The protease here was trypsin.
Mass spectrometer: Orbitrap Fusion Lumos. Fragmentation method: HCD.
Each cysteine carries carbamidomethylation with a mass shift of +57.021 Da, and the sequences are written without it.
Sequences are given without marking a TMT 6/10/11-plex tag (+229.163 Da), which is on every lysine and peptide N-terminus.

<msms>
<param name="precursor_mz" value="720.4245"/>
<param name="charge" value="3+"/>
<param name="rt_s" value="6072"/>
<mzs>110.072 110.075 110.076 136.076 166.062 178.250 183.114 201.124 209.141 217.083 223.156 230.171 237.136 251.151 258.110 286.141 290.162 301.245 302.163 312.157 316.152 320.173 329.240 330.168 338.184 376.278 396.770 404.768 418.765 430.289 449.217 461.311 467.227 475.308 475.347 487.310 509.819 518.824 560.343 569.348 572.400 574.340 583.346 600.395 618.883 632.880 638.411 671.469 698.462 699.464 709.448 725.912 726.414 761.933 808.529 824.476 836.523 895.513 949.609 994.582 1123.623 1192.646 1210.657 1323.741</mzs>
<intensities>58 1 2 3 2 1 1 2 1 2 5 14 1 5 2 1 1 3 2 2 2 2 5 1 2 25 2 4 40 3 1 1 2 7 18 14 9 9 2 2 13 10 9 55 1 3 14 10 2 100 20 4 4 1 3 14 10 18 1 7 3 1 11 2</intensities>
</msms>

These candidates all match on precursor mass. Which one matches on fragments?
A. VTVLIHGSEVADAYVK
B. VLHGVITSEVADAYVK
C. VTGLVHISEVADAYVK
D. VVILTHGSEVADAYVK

Answer: C
Matched b and y ions per candidate: 17 for A, 16 for B, 23 for C and 16 for D.

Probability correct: 99%
Peak annotations:
mz,ion
110.072,imm(H)
136.076,imm(Y)
183.114,int(IS-H2O)
201.124,int(IS)
209.141,int(VH-CO)
217.083,int(SE)
223.156,int(HI-CO)
230.171,intact tag
237.136,int(VH)
251.151,int(HI)
258.110,int(ADA)
286.141,int(VAD)
301.245,a1
312.157,int(ISE-H2O)
316.152,int(SEV)
320.173,int(HIS-H2O)
329.240,b1
330.168,int(ISE)
338.184,int(HIS)
376.278,y1
418.765,b6 2+
430.289,b2
467.227,int(HISE)
475.308,b7 2+
475.347,y2
487.310,b3
509.819,b8-H2O 2+
518.824,b8 2+
572.400,a4
574.340,b9-H2O 2+
583.346,b9 2+
600.395,b4
632.880,b10 2+
638.411,y3
671.469,a5
699.464,b5
709.448,y4
725.912,b12 2+
726.414,b12 2+ iso1
808.529,a6
824.476,y5
836.523,b6
895.513,y6
949.609,b7
994.582,y7
1123.623,y8
1192.646,y9-H2O
1210.657,y9
1323.741,y10